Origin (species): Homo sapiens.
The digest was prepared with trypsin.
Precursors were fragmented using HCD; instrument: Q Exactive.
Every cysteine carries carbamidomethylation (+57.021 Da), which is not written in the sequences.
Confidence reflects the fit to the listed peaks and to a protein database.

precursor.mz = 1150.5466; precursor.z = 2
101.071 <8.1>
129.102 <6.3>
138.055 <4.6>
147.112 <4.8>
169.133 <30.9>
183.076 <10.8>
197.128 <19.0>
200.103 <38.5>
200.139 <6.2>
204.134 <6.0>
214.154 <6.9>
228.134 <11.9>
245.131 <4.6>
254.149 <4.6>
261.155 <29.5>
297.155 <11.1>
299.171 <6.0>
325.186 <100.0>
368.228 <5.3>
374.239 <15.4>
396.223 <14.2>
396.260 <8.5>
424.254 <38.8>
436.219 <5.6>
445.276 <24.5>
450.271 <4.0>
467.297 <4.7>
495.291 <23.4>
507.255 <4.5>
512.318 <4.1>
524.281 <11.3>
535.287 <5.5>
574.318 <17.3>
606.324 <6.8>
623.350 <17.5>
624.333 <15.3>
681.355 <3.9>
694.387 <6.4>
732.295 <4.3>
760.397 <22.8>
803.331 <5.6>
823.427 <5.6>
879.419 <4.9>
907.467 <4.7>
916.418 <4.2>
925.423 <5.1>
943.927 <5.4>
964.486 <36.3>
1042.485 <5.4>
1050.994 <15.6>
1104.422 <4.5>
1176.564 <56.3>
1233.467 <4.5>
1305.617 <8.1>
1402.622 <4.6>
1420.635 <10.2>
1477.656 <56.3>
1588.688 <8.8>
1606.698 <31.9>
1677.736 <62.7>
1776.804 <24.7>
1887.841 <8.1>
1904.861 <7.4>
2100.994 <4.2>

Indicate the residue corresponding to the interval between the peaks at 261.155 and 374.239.
The difference is 113.084, which corresponds to leucine or isoleucine (L/I), residue mass 113.084.

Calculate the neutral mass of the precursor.
Subtract 1.00728 from the m/z and multiply the result by 2: 2299.079 Da.

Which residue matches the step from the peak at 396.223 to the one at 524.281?
The spacing of 128.058 matches glutamine (Q), whose residue mass is 128.059.

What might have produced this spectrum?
{"AQPVQVAEGS(+27.99)EPDGFWEALGGK": "probable"}

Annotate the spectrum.
325.186 [int. QPV], 1677.736 [y16], 1176.564 [y11], 1477.656 [y14], 424.254 [int. PVQV], 200.103 [b2], 964.486 [y9], 1606.698 [y15], 169.133 [int. PV-CO], 261.155 [y3], 1776.804 [y17], 445.276 [y5], 495.291 [int. PVQVA], 760.397 [y7], 197.128 [int. PV], 623.350 [b6], 574.318 [y6], 1050.994 [y20++], 374.239 [y4], 624.333 [int. PVQVAE], 396.223 [b4], 228.134 [int. VQ], 524.281 [b5], 297.155 [b3], 183.076 [b2-NH3], 1420.635 [y13], 1588.688 [y15-H2O], 1305.617 [y12], 101.071 [imm. Q], 1887.841 [y18-NH3], 1904.861 [y18], 606.324 [b6-NH3], 694.387 [b7], 129.102 [y1-H2O], 200.139 [int. VQ-CO], 204.134 [y2], 299.171 [int. QVA], 823.427 [b8], 1042.485 [y20-NH3++], 943.927 [y18-H2O++], 368.228 [a4], 147.112 [y1], 907.467 [y8], 1402.622 [y13-H2O], 507.255 [b5-NH3], 732.295 [int. PDGFWE], 2100.994 [y20]

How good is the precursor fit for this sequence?
With a calculated m/z of 1150.5451, the error comes to +1.3 ppm.

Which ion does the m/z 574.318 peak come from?
You are looking at y6 at m/z 574.318, which corresponds to the last 6 residues (EALGGK), charge 1+.